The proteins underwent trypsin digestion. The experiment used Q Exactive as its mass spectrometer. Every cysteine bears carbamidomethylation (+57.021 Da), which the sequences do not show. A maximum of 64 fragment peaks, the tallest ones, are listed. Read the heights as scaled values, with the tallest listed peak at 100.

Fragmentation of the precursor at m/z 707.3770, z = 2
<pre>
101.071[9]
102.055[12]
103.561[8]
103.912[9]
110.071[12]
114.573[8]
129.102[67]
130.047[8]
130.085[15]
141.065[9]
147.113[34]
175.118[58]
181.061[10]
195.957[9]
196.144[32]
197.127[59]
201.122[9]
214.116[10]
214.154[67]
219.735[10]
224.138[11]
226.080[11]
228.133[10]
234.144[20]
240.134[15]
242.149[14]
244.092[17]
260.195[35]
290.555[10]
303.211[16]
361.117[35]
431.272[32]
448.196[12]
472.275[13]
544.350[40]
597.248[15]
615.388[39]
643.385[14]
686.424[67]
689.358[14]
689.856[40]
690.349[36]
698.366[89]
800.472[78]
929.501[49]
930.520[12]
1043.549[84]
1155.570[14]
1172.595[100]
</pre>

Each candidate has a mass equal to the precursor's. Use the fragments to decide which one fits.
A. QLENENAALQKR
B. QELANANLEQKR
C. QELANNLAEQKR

A, QLENENAALQKR. Looking at matched b and y ions, we get 11 for A, 4 for B and 4 for C.

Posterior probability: 99%
Ions assigned: y10 (1172.60); precursor-H2O++ (698.37); y9 (1043.55); y7 (800.47); a2 (214.15); y6 (686.42); y1 (175.12); y8 (929.50); y4 (544.35); y5 (615.39); y3 (431.27); int. EN (244.09); y2 (303.21); b5-NH3 (597.25); b2 (242.15); y10-NH3 (1155.57); imm E (102.06); b2-H2O (224.14); int. EN-H2O (226.08); a1 (101.07)